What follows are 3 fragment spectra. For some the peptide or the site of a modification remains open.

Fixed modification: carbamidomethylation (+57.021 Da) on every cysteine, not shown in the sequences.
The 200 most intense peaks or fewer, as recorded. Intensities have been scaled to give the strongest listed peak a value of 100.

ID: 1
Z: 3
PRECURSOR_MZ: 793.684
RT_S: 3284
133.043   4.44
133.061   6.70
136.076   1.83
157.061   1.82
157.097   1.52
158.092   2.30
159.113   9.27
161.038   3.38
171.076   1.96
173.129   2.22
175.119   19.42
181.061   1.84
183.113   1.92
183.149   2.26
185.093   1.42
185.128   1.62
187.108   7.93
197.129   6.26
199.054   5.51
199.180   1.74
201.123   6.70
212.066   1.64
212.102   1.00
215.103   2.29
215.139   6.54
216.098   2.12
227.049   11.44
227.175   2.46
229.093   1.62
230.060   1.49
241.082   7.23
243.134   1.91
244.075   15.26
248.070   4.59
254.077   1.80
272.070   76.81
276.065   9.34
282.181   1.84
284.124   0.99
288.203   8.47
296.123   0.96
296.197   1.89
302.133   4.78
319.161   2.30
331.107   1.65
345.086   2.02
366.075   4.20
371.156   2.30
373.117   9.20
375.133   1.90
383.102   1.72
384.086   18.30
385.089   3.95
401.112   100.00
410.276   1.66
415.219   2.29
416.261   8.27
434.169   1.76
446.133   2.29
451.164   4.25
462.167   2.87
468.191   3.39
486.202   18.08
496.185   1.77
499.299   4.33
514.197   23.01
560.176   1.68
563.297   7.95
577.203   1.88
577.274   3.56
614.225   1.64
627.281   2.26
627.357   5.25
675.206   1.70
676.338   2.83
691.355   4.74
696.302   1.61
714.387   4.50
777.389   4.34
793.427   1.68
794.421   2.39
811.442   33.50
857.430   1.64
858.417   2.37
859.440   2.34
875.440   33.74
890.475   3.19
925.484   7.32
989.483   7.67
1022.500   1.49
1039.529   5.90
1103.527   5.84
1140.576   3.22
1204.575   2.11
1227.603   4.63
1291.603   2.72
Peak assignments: b3 at 401.112; b2 at 272.070; y7 at 875.440; y7-CH4SO at 811.442; b4 at 514.197; y1 at 175.119; b3-NH3 at 384.086; a4 at 486.202; a2 at 244.075; DC internal at 276.065; SV-CO internal at 159.113; a3 at 373.117; y2 at 288.203; y3 at 416.261; y4 at 563.297; SV internal at 187.108; y8 at 989.483; y8-CH4SO at 925.484; Q(-17.03)E internal at 241.082; LS internal at 201.123; EI-CO internal at 215.139; y9-CH4SO at 1039.529; y9 at 1103.527; y5-CH4SO at 627.357; SVD internal at 302.133; y5 at 691.355; y11-CH4SO at 1227.603; CS internal at 248.070; y6-CH4SO at 714.387; a1 at 133.043; y4-CH4SO at 499.299; b3-NH3 isotope at 385.089; y10-CH4SO at 1140.576; SVDC internal at 462.167; y11 at 1291.603; IL internal at 227.175; y7-NH3 at 858.417; y1-NH3 at 158.092; LSVD internal at 415.219; VD internal at 215.103; b5 at 627.281; LS-CO internal at 173.129; TN internal at 216.098; y10 at 1204.575; LS-H2O internal at 183.113; EI internal at 243.134; VDC internal at 375.133; b4-H2O at 496.185; IL-CO internal at 199.180; b3-H2O at 383.102; y7-H2O at 857.430; NN internal at 229.093; b6-H2O at 696.302; PS-CO internal at 157.097; CS-H2O internal at 230.060; PS internal at 185.093; NP internal at 212.102; SVD-H2O internal at 284.124
Top hit: CQ(-17.03)EILSVDCSTNNPSQM(+15.99)QLR
Estimated probability: 0.75
Next best: none

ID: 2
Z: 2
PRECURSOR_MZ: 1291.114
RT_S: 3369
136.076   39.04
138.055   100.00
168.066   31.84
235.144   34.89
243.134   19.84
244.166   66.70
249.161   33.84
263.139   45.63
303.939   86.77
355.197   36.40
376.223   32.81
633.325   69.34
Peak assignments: y5 at 633.325; y2 at 244.166; b2 at 263.139; immonium Y at 136.076; y3-H2O at 355.197; a2 at 235.144; b3 at 376.223; IE internal at 243.134
Top hit: VYIEVLDENDNAPEFAQPYEPK selected as M+1
Estimated probability: 0.60
Next best: none

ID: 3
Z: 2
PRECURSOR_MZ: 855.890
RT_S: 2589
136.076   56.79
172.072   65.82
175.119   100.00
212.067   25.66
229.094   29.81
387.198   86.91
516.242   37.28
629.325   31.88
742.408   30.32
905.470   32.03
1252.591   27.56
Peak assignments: y1 at 175.119; y3 at 387.198; b2 at 172.072; immonium Y at 136.076; y4 at 516.242; y7 at 905.470; y5 at 629.325; y6 at 742.408; b3 at 229.094; y10 at 1252.591; b3-NH3 at 212.067
Top hit: NGGETSEMYLIQ(+0.98)PDR
Estimated probability: 0.99
Next best: none
Molecular formula: C71H111N19O28S

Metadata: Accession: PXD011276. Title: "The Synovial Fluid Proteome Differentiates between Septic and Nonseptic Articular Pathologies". Sample organism: Equus caballus. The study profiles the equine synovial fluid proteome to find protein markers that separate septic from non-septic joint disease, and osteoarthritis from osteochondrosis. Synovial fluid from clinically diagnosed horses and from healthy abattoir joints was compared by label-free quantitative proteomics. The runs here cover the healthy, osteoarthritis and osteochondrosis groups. Proteins were subjected to digestion with trypsin. Acquired on Q Exactive.